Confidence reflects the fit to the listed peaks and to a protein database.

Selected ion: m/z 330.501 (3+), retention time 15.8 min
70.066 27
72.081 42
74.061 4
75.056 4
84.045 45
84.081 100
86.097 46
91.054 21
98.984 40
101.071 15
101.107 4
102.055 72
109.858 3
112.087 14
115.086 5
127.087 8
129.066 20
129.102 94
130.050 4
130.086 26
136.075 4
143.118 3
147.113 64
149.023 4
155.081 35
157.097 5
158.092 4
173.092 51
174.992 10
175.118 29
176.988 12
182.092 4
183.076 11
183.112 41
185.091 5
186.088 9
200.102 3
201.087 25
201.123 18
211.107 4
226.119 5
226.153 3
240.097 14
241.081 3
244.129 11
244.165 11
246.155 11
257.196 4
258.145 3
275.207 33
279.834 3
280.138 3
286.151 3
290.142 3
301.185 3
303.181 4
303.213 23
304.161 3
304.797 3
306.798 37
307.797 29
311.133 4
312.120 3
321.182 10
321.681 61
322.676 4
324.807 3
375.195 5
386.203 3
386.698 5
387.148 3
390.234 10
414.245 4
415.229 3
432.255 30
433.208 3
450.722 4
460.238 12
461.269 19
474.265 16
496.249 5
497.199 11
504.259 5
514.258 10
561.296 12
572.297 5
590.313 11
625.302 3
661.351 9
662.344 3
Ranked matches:
1. AEQAEADKK | 99%
PTMs: none | Calculated mass: 988.4825 Da | Bonds covered: 7 of 8 | Observed mass: 988.481 Da
Fragment assignments: 74.061 -> y1^2, 84.045 -> immonium E-18, 84.081 -> immonium K-17, 101.071 -> immonium Q, 101.107 -> immonium K, 102.055 -> immonium E, 129.102 -> y1-18, 130.086 -> y1-17, 147.113 -> y1, 173.092 -> a2, 183.076 -> b2-18, 201.087 -> b2, 257.196 -> y2-18, 275.207 -> y2, 311.133 -> b3-18, 312.120 -> b3-17, 386.203 -> y7-18^2, 386.698 -> y7-17^2, 387.148 -> int. AEAD, 390.234 -> y3, 450.722 -> y8-18^2, 461.269 -> y4, 590.313 -> y5, 661.351 -> y6

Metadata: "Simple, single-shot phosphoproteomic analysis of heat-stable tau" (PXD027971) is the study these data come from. The study covers Macaca mulatta and Rattus norvegicus. Experimental condition: material: dorsolateral prefrontal cortex; time: 19.5 years of age; age group: aged, low tau phosphorylation; extract: heat-stable fraction, total lysate (unenriched). enzyme=trypsin. The data come from Q Exactive.